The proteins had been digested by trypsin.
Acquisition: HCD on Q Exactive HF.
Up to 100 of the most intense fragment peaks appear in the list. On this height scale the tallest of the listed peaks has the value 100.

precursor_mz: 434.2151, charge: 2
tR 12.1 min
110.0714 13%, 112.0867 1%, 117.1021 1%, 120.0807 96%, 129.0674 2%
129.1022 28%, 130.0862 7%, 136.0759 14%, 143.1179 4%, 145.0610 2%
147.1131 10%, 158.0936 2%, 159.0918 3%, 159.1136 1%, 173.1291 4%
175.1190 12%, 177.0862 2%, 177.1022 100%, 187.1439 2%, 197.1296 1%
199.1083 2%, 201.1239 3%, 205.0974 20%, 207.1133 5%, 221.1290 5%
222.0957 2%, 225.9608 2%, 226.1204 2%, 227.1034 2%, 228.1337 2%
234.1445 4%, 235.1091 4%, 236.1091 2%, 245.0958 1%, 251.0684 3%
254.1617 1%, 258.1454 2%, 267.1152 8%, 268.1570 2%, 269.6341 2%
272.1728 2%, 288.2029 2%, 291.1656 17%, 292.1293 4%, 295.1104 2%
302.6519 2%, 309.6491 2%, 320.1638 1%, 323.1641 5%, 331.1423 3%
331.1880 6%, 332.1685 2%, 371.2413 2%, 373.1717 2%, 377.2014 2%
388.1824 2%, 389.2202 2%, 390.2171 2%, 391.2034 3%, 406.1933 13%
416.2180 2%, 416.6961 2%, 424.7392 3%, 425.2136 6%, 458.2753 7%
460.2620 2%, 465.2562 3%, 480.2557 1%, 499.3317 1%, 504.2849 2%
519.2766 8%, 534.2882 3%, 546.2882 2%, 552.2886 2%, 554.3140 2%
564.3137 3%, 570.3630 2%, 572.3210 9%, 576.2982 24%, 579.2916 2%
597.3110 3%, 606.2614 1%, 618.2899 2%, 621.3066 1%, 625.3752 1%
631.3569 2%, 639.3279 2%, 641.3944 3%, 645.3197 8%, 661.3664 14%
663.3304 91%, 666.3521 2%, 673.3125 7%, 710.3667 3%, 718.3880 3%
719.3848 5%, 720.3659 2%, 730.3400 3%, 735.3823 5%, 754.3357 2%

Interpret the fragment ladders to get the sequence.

The precursor's neutral mass is 866.416 Da, given m/z 434.2151 and charge 2+.

Reading from the C-terminal end, the y series starts at water plus a proton (19.018):
y1 147.1131: +128.0953 = K
y2 234.1445: +87.0314 = S
y3 291.1656: +57.0211 = G
y4 406.1933: +115.0277 = D
y5 519.2766: +113.0833 = L/I
y6 576.2982: +57.0216 = G
y7 663.3304: +87.0322 = S
Delta mass, final y ion to intact peptide (MH+): 204.09 = a gap, perhaps F + G

Series: b; read from: N-terminus; start: a proton (1.007):
b2 205.0974: +204.0901 = a gap, perhaps F + G
b3 292.1293: +87.0319 = S

Combined: [204.0901]SGLDGSK. These steps give only the mass of each gap. Leu and Ile weigh the same, so both are written L.

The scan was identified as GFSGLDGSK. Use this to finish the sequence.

The gap of 204.0901 is GF, calculated 204.090.
Its calculated mass is 866.413 Da, and the precursor gives 866.416.

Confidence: 99%
Peak labels:
120.0807 → imm(F)
129.1022 → y1-H2O
130.0862 → y1-NH3
145.0610 → int(SG)
147.1131 → y1
177.1022 → a2
205.0974 → b2
207.1133 → int(FS-CO)
234.1445 → y2
235.1091 → int(FS)
258.1454 → int(SGL)
291.1656 → y3
292.1293 → b3
323.1641 → y7-H2O++
331.1423 → b4-H2O
332.1685 → y7++
373.1717 → int(SGLD)
388.1824 → y4-H2O
406.1933 → y4
519.2766 → y5
576.2982 → y6
645.3197 → y7-H2O
663.3304 → y7